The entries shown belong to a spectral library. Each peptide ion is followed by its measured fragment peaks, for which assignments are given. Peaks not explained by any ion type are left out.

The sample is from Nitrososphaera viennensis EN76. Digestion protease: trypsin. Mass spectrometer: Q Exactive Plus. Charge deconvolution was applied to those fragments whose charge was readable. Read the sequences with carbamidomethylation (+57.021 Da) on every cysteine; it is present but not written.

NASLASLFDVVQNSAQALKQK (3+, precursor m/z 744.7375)
    186.087:100 (b2)
    158.092:84 (a2)
    255.109:83 (b3-H2O)
    403.266:29 (y3)
    1214.690:28 (y11)
    173.128:26 (int(SL-CO))
    1115.614:26 (y10)
    987.558:25 (y9)
    273.120:24 (b3)
    254.150:19 (int(ASL-H2O))
    272.160:16 (int(ASL))
    201.124:15 (int(SL))
    368.192:15 (b4-H2O)
    169.060:15 (b2-NH3)
    516.349:13 (y4)
    1098.601:13 (y10-NH3)
    788.418:11 (y14++)
    275.172:9 (y2)
    873.518:7 (y8)
    376.185:6 (int(LFD))
    587.385:6 (y5)
How sure: high

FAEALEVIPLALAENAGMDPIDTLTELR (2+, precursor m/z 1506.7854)
    2140.094:100 (y20)
    1057.589:48 (y9)
    760.387:27 (b7)
    732.423:19 (y6)
    2253.177:19 (y21)
    661.319:17 (b6)
    1745.838:16 (y16)
    1858.919:13 (y17)
    1360.679:11 (y12)
    1545.758:8 (y14)
    419.192:8 (b4)
    1929.964:8 (y18)
    532.275:7 (b5)
    1674.801:7 (y15)
    873.473:7 (b8)
    1172.615:6 (y10)
    1431.712:6 (y13)
    2123.080:6 (y20-NH3)
    288.203:5 (y2)
    413.240:5 (int(ALEV))
    2352.242:4 (y22)
    348.155:4 (b3)
    504.281:4 (a5)
    272.124:3 (int(AEA))
    742.381:3 (b7-H2O)
    518.296:3 (y4)
    314.170:3 (int(EAL))
    847.451:3 (y7)
    342.202:3 (int(LEV))
    219.113:2 (b2)
    2481.274:2 (y23)
    643.311:2 (b6-H2O)
    2043.053:2 (y19)
    282.181:2 (int(PLA))
    1303.658:2 (y11)
    385.206:2 (int(AEAL))
    633.324:2 (a6)
    595.345:2 (int(PLALAE))
How sure: high